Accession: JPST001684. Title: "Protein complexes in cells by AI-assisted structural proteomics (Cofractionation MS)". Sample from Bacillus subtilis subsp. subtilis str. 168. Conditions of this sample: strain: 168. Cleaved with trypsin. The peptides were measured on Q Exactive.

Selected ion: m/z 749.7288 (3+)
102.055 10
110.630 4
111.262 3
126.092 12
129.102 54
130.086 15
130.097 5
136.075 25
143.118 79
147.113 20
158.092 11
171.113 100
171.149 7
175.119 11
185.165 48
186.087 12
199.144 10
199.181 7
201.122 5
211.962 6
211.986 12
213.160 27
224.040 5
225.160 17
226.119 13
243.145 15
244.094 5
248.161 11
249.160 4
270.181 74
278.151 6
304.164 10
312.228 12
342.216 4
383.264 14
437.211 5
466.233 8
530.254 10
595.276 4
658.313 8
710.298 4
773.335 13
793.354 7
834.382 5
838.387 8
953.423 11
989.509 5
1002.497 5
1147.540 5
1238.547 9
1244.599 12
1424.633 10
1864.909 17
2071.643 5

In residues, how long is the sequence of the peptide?
It contains 20 residues.

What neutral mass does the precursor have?
Applying (m/z − 1.00728) × 3 yields 2246.165 Da.

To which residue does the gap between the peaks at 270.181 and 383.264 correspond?
Gap of 113.083 observed, consistent with residue mass 113.084 for leucine or isoleucine (L/I).

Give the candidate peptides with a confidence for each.
AVVIVVNKWDAVDKDESTMK
How sure: 99%

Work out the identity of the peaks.
102.06 = Imm-E, 129.10 = y1-H2O, 130.09 = y1-NH3, 143.12 = a2, 147.11 = y1, 171.11 = b2, 171.15 = internal-VV-CO, 185.17 = internal-VI-CO, 199.14 = internal-VV, 213.16 = internal-VI, 243.15 = internal-NK, 270.18 = b3, 278.15 = y2, 312.23 = internal-VVI, 342.22 = internal-VNK, 383.26 = b4, 466.23 = y4, 595.28 = y5, 710.30 = y6, 838.39 = y7, 953.42 = y8, 989.51 = y17^2+, 1238.55 = y11, 1424.63 = y12, 1864.91 = y16

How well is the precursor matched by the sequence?
We calculate m/z 749.7278, so the error is +1.3 ppm.

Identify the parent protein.
GTPase Der (der, P50743), residues 288 to 307.

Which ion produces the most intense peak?
The ion observed at m/z 171.113 is b2. It represents the first 2 residues (AV), charge 1+.

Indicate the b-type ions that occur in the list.
b2, b3 and b4.